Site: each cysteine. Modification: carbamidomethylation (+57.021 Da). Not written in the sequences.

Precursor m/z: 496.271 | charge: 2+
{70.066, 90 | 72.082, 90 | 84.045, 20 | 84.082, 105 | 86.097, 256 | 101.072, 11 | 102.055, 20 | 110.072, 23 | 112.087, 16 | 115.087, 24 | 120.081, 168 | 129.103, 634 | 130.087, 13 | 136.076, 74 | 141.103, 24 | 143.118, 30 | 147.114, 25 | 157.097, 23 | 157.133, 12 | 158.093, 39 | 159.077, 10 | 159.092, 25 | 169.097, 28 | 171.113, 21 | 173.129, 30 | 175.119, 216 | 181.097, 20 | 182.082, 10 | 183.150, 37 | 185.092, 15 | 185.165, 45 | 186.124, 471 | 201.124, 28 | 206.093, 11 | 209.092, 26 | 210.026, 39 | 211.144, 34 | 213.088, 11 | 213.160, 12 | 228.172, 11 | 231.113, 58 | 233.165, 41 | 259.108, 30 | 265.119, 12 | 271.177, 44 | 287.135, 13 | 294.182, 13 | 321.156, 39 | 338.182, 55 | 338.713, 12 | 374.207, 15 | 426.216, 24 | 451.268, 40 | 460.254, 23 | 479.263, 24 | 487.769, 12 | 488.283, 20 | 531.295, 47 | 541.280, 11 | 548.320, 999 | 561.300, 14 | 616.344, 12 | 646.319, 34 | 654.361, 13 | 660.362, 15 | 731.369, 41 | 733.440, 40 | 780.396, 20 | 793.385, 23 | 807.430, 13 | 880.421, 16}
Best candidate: (-17.03)-QFGKPIYR - 0.99
Mods: cyclisation to pyroglutamate on the N-terminus; Elemental formula: C48H70N12O11; From protein: BPL/LPL catalytic domain-containing protein (SMACR_00725, A0A8S9A2F1); Protein's organism: Sordaria macrospora; Precursor neutral mass: 990.527 Da
Marked peaks:
  175.119 y(1)
  338.182 y(2)
  451.268 y(3)
  548.320 y(4)
  338.713 y(5)^2
  733.440 y(6)
  259.108 b(2)
  541.280 b(5)
  654.361 b(6)
  158.093 y(1)-NH3
  321.156 y(2)-NH3
  531.295 y(4)-NH3
  426.216 b(4)-H2O
  84.045 a(1)
  231.113 a(2)
  183.150 internal PI-CO
  186.124 internal GK
  211.144 internal PI
  374.207 internal PIY
  70.066 immonium P
  84.082 immonium K-NH3
  86.097 immonium L/I
  101.072 immonium Q
  112.087 immonium R-NH3
  120.081 immonium F
  136.076 immonium Y

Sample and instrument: The sample material stems from Sordaria macrospora. Sample conditions: material: mycelium; medium: Sordaria Westergaard's medium with 50 nM biotin and 40 mg/L arginine; time: 4 days growth; treatment: biotin boost 10 µM, 30 min; extract: biotin affinity purification (Strep-Tactin). Proteins were proteolysed with trypsin. For these measurements the instrument was Q Exactive HF. Note that fragments of known charge are reported as if singly charged.